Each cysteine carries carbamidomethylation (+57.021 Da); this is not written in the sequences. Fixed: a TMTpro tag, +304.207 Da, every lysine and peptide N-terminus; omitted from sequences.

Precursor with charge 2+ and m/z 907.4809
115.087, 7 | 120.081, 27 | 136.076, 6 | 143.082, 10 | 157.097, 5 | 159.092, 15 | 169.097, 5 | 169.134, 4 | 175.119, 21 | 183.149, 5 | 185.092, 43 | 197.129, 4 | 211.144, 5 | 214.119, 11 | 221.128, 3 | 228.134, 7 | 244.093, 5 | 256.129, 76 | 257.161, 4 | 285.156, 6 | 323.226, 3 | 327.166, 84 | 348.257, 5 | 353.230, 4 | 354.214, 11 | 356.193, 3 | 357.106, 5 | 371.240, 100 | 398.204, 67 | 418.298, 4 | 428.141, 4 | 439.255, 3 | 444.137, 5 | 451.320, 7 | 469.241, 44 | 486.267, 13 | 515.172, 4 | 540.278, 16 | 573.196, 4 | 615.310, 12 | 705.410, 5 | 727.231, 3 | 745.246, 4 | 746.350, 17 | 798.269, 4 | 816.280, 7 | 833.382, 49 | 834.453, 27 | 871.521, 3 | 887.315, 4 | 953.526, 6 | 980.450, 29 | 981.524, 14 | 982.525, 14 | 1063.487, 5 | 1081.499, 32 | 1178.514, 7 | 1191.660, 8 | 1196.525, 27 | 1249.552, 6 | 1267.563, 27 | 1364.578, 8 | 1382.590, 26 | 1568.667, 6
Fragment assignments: b1 418.298, b4 705.410, b5 834.453, b6 981.524, b8 1191.660, a6 953.526, Imm-F 120.081, b6 isotope 982.525
Best match: LGTEEFPLIDQTF (55%)
Measured neutral mass: 1812.947 Da

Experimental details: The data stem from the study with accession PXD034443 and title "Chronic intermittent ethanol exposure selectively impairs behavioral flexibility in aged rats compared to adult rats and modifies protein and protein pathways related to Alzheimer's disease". The material is from Rattus norvegicus. Conditions of this sample: material: hippocampus; time: young adult (8 weeks old at start); tmt mix: ethanol gavage and water gavage rats; fraction: 20. Proteolysis: trypsin. The mass spectrometer used for acquisition was Q Exactive HF.